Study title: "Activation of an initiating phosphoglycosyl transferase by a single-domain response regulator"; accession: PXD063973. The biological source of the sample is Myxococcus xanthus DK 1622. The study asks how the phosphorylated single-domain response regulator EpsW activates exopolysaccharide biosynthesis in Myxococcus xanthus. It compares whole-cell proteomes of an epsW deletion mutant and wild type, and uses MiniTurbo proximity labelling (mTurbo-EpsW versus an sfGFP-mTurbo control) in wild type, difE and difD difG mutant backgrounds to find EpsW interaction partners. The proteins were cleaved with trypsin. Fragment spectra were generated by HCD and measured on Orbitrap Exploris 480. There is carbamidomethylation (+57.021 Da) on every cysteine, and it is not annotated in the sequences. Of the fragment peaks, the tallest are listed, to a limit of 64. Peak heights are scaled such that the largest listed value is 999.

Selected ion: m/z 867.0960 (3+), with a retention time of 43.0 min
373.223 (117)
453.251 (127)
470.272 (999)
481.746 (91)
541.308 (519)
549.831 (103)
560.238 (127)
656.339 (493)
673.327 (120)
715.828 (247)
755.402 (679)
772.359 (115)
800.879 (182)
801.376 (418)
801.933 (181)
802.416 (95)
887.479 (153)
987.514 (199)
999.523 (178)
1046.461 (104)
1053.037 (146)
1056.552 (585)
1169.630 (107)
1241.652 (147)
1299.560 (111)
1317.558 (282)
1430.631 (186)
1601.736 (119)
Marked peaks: y3 (373.223), y4 (470.272), y5 (541.308), y6 (656.339), y7 (755.402), y9 (999.523), y10 (1056.552), y11 (1169.630), b5 (560.238), b6 (673.327), b7 (801.376), b12 (1317.558), b13 (1430.631), y4-17 (453.251), b12-18 (1299.560)
Top hit: EGMLELQDEGSQLLGMLVDAPPTR (confidence 0.98)
PTMs: none; Molecular formula: C110H183N29O39S2; Calculated mass: 2598.2669 Da; Error: -0.3 ppm; Intensity explained: 73%; Bond coverage: 12 of 23; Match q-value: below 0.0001; Protein's organism: Myxococcus xanthus; Measured neutral mass: 2598.266 Da